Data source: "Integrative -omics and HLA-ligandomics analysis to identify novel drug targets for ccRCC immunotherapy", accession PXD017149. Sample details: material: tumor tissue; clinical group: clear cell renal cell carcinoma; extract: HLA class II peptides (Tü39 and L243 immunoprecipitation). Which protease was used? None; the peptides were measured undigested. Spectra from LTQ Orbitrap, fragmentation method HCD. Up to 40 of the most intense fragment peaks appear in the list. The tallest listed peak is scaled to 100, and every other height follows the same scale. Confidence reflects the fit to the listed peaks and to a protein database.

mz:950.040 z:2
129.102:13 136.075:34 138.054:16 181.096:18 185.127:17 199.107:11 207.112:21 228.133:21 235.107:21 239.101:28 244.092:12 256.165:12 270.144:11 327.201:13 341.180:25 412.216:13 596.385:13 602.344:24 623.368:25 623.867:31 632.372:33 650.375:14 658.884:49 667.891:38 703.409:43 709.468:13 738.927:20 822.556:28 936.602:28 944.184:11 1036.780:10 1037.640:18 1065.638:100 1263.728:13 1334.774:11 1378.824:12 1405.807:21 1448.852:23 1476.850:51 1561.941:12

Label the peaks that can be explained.
239.101 y2+, 228.133 b2+, 327.201 b3+, 596.385 b5+, 709.468 b6+, 822.556 b7+, 936.602 b8+, 1065.638 b9+, 1263.728 b11+, 632.372 b11++, 1334.774 b12+, 667.891 b12++, 1405.807 b13+, 703.409 b13++, 1476.850 b14+, 738.927 b14++, 623.368 b11-H2O++, 658.884 b12-H2O++, 1037.640 a9+, 1448.852 a14+, 181.096 internal PT-H2O, 185.127 internal AI, 199.107 internal PT, 207.112 internal AY-CO, 235.107 internal AY, 244.092 internal NE, 256.165 internal AAI, 270.144 internal PTA, 341.180 internal PTAA, 412.216 internal PTAAA, 136.075 Imm-Y, 623.867 b11-H2O++ iso1

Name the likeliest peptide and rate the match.
LNVLRIINEPTAAAIAYG (99%)